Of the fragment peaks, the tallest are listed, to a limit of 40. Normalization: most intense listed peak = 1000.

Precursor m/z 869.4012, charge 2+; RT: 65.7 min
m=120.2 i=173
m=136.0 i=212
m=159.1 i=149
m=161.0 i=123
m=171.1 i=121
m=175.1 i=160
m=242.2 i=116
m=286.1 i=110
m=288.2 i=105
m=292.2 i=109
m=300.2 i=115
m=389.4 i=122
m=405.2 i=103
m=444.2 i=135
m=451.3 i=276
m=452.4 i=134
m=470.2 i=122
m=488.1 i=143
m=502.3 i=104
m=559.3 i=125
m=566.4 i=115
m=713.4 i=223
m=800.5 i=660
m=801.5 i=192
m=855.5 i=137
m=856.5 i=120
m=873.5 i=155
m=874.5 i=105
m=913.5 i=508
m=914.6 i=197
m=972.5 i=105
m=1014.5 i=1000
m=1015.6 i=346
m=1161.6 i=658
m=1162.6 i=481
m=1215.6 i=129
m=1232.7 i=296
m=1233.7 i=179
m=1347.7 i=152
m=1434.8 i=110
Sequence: TSDSDAFTLSFDYIR (very strong)
PTMs: none | Elemental formula: C77H112N18O28 | Error: -0.9 ppm | Explained intensity: 79% | Backbone bonds with an ion: 12 of 14 | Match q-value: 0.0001 | Species: Exaiptasia diaphana | Order not fixed by the main ion series: T1-D3
Labelled peaks: y8 1014.5 | y6 800.5 | y9 1161.6 | y7 913.5 | y9 13C 1162.6 | y8 13C 1015.6 | y10 1232.7 | y3 451.3 | y5 713.4 | imm Y 136.0 | y7 13C 914.6 | y6 13C 801.5 | y10 13C 1233.7 | imm F 120.2 | y1 175.1 | y11 1347.7 | b5-H2O 488.1 | y10-NH3 1215.6 | b6-H2O 559.3 | a2 161.0 | b2-H2O 171.1 | y4 566.4 | y12 1434.8 | b3-H2O 286.1 | y2 288.2

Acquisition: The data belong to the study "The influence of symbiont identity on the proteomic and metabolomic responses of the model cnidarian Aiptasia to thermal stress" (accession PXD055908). Organism of origin: Exaiptasia diaphana. Sample details: material: host tissue fraction (symbionts removed). The sample was digested using trypsin. Tandem mass spectra were obtained on Orbitrap Fusion Lumos by means of HCD fragmentation. Fragment masses are of low resolution, good to about 0.5 m/z.